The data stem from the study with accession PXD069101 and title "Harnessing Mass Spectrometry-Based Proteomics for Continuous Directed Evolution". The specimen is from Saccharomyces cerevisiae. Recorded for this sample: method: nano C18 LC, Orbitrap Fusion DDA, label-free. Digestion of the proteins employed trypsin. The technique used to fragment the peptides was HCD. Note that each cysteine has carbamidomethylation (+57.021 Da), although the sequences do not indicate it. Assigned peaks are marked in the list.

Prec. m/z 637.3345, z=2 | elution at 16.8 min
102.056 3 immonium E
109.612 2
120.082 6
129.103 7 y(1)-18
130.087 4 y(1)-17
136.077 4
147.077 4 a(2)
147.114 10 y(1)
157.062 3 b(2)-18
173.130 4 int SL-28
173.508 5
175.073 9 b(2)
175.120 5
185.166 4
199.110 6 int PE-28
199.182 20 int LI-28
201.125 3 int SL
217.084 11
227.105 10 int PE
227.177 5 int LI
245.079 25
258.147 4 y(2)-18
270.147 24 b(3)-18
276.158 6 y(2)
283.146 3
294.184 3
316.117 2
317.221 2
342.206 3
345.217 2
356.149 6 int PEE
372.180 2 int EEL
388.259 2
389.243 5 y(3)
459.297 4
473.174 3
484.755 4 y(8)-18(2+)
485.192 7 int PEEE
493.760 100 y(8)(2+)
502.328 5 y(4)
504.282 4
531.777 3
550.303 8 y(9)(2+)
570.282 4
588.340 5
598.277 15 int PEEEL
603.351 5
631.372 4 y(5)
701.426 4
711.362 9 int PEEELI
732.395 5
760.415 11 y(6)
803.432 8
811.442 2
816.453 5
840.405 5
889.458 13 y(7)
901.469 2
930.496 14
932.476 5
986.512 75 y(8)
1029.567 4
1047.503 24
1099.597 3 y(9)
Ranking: {"SSLPEEELIEK": "99%"}
Elemental formula: C55H92N12O22
Precursor error: +7.5 ppm
Intensity explained: 68%
Bond coverage: 9 of 10
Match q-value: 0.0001
Protein's organism: Saccharomyces cerevisiae
Order not fixed by the main ion series: none
Apparently also in the isolation window: DEVNDLEAAGIK, charge 2, m/z 637.32; its peaks: b(2) = 245.079 | y(3) = 317.221 | y(4) = 388.259 | y(5) = 459.297 | y(6) = 588.340 | y(7) = 701.426 | y(8) = 816.453 | y(9) = 930.496 | y(10) = 1029.567